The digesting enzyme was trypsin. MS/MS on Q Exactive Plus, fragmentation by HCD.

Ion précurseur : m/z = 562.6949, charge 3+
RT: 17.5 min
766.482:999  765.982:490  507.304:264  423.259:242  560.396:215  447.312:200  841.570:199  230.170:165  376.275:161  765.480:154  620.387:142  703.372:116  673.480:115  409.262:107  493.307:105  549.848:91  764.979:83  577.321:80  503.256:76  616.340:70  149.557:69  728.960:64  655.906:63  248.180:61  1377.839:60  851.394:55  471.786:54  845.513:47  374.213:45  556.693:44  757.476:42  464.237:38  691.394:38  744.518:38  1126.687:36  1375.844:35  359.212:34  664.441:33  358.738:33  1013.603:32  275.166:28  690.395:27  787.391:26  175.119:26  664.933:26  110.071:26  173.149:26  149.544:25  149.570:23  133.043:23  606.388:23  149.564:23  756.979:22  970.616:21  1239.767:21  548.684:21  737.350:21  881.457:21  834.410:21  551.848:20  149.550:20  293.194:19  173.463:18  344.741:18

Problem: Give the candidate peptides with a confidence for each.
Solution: (+229.16)-EK(+229.16)EPALLAK(+229.16) (99%)

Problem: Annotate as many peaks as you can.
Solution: 230.17 (whole tag), 358.74 (b2^2+), 359.21 (b1), 376.28 (y1), 423.26 (b3^2+), 447.31 (y2), 471.79 (b4^2+), 507.30 (b5^2+), 556.69 (p-H2O^3+), 560.40 (y3), 620.39 (b7^2+), 655.91 (b8^2+), 664.44 (y8^2+), 673.48 (y4), 744.52 (y5), 841.57 (y6), 845.51 (b3), 970.62 (y7), 1013.60 (b5), 1126.69 (b6), 1239.77 (b7)

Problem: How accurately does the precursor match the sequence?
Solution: From the calculated m/z, 562.6971, an error of -4.0 ppm follows.

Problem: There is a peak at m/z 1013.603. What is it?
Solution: The peak at m/z 1013.603 comes from b5, that is, the first 5 residues (EKEPA), charge 1+.